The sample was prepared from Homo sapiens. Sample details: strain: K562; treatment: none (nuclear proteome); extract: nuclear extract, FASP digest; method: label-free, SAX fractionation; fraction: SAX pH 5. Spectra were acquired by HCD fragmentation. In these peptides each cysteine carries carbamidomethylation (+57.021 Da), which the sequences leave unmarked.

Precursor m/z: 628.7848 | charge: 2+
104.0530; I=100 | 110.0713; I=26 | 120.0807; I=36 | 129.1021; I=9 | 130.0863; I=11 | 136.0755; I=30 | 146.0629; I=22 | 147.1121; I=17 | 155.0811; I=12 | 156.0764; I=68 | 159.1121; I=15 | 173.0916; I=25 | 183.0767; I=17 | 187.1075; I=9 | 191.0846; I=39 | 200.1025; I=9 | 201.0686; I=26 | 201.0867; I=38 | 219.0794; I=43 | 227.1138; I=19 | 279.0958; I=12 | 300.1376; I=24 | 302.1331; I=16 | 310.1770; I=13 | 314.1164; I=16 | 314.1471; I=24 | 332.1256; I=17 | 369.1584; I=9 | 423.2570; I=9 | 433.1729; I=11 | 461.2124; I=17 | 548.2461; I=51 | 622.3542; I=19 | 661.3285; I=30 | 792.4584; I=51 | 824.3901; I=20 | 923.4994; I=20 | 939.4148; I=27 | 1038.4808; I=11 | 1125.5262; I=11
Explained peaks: y1 156.08; y2 227.11; y3 314.15; y4 461.21; y5 548.25; y6 661.33; y7 824.39; y8 939.41; y9 1038.48; y10 1125.53; b2 219.08; b4 433.17; b2-H2O 201.07; b3-H2O 300.14; a2 191.08; internal-SV-CO 159.11; internal-SV 187.11; internal-DY 279.10; internal-SVD 302.13; imm M 104.05; imm H 110.07; imm F 120.08; imm Y 136.08
Putative peptide: MSVDYISFSAH
Assignment confidence: 99%
PTMs: none; Chemical formula: C56H81N13O18S; Error: +0.6 ppm; Share of listed intensity explained: 68%; Bond coverage: 10 of 10; From protein: Cleavage and polyadenylation specificity factor subunit 3 (CPSF3, Q9UKF6); Protein's organism: Homo sapiens; Observed mass: 1255.555 Da